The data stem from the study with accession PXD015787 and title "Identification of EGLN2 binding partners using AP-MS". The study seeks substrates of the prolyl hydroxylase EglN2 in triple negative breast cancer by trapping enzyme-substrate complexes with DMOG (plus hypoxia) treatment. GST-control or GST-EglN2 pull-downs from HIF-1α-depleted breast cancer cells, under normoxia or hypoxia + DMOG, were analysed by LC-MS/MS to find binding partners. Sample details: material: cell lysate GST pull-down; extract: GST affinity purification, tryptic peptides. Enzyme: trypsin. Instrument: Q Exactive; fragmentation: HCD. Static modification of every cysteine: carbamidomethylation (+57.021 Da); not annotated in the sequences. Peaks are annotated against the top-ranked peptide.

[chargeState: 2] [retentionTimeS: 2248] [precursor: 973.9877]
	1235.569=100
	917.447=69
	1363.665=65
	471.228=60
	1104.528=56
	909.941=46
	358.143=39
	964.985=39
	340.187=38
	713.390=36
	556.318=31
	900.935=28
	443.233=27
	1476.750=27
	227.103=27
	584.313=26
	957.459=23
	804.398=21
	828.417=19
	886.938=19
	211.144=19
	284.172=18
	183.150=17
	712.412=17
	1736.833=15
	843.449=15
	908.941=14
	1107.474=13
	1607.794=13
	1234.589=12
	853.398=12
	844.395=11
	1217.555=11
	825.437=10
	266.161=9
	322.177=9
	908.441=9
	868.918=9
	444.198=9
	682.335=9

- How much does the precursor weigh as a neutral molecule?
  1945.961 Da, obtained as 2 × (m/z − 1.00728).

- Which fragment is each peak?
  1235.569 y9; 917.447 y14^2; 1363.665 y10; 471.228 b4; 1104.528 y8; 358.143 internal-PEM; 964.985 parent-18^2; 340.187 b3; 713.390 y5; 556.318 a5; 900.935 b14^2; 443.233 a4; 1476.750 y11; 227.103 internal-PE; 584.313 b5; 957.459 y7; 804.398 y12^2; 828.417 y6; 211.144 b2; 284.172 y2; 183.150 a2; 712.412 b6; 1736.833 y13; 843.449 b7; 908.941 y14-17^2; 1607.794 y12; 1234.589 b10; 1217.555 b10-17; 825.437 b7-18; 266.161 y2-18; 322.177 b3-18; 908.441 y14-18^2; 868.918 y13^2; 682.335 y10^2

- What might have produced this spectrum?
  LPEMLKMFEDRLCHK
Confidence: 0.99

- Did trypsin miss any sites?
  2, located after K6 and R11.